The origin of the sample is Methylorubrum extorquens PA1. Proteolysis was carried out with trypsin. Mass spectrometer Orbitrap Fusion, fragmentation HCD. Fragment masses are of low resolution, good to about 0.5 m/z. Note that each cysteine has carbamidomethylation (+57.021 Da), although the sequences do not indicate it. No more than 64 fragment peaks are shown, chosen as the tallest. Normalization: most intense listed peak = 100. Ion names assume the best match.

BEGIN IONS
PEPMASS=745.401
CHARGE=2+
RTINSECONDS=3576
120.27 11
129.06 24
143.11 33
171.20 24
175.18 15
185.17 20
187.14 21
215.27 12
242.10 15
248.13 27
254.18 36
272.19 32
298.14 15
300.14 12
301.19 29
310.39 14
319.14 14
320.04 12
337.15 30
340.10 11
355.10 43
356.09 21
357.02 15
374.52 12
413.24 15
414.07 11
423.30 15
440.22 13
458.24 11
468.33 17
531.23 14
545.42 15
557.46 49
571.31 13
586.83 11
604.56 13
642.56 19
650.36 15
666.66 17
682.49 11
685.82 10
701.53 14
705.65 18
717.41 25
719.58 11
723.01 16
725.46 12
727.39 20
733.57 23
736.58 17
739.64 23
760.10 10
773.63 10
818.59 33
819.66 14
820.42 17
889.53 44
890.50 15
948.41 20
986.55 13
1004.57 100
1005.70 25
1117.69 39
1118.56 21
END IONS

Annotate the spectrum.
a2 (143.11), b2 (171.20), y2 (248.13), b3-H2O (254.18), b3 (272.19), b5-H2O (468.33), y5 (557.46), y6 (717.41), parent-H2O(2+) (736.58), y7 (818.59), y7+i (819.66), y8 (889.53), y8+i (890.50), y9-H2O (986.55), y9 (1004.57), y9+i (1005.70), y10 (1117.69), y10+i (1118.56)

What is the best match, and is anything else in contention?
GLTTIDATCPLVTK (prob. 0.99)

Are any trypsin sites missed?
Missed cleavages: none.

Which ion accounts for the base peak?
The peak at m/z 1004.57 is assigned to y9, which represents the last 9 residues (DATCPLVTK), charge 1+.

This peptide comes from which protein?
4-hydroxy-3-methylbut-2-enyl diphosphate reductase (ispH, A0A1P8QTY5), residues 115 to 128.